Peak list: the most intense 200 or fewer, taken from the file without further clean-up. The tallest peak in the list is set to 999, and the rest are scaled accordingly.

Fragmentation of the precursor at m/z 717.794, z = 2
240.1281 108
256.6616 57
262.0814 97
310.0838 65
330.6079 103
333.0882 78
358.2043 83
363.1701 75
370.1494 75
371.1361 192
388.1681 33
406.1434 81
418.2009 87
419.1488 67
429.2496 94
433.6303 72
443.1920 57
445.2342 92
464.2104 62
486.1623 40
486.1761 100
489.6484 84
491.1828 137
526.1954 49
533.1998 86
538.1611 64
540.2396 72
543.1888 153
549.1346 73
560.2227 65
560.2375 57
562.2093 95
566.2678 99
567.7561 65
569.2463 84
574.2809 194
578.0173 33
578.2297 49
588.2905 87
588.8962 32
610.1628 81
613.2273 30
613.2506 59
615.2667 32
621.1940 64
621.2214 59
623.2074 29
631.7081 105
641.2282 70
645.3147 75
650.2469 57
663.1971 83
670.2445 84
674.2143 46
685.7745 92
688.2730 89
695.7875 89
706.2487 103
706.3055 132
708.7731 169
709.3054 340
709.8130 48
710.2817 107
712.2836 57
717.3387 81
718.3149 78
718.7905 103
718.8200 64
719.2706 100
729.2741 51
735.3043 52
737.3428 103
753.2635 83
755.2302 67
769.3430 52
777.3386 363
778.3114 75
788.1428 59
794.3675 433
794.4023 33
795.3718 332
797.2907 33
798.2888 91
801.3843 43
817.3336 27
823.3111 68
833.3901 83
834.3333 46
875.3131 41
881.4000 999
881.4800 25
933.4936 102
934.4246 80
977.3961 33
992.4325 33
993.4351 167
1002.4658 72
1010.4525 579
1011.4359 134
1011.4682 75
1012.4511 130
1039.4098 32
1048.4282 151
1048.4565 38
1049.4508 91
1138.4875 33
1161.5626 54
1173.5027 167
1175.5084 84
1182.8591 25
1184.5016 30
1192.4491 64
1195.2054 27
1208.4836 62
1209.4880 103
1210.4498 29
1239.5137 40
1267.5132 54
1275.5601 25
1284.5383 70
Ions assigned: y3 (358.20) | y4 (445.23) | y5 (574.28) | y6 (737.34) | y7 (794.37) | y8 (881.40) | y9 (1010.45) | y10 (1173.50) | b2 (262.08) | b5 (641.23) | y7-17 (777.34) | y9-18 (992.43) | y9-17 (993.44) | b5-18 (623.21) | a5 (613.23) | y7 iso1 (795.37)
ID: C[+57.0215]TYESGYESNPK (99%)
PTMs: carbamidomethylation on C1
Elemental formula: C60H87N15O24S
Calculated mass: 1433.5769 Da
Share of listed intensity explained: 33%
Bonds covered: 8 of 11
Precursor neutral mass: 1433.573 Da

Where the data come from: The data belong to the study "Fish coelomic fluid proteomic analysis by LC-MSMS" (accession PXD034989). Proteins were subjected to digestion with trypsin. Mass spectrometer used: timsTOF Pro.